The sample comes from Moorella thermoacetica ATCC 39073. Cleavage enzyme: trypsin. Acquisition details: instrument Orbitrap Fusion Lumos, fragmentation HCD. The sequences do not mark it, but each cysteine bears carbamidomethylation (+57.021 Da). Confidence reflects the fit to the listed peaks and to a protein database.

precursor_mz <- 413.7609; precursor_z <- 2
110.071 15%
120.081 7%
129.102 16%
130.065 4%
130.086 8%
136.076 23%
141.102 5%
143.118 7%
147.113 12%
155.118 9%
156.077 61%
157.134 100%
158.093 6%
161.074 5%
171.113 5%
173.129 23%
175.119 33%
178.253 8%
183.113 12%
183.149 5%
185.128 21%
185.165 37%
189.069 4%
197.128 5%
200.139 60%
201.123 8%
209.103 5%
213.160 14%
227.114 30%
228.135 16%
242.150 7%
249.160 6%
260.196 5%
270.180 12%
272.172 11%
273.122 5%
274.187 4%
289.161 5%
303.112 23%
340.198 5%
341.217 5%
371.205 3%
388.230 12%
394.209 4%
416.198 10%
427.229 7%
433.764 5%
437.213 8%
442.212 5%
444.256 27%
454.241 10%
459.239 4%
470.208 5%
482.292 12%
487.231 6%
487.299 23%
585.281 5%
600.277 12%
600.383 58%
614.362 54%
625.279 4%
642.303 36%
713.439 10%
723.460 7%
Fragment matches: {"175.119": "y1 +R", "444.256": "y4 +PTA", "614.362": "y6 +GL", "213.160": "b2 +LV", "270.180": "b3 +G", "158.093": "y1-NH3", "427.229": "y4-NH3", "185.165": "a2"}
Candidate: LVGLPTAR
Probability: 0.98
Modified residues: none
Molecular formula: C37H67N11O10
Precursor mass error: +0.0 ppm
Intensity explained: 19%
Bonds covered: 4 of 7
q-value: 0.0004
Observed mass: 825.507 Da
Stretches of unproven order: L1-V2, P5-A7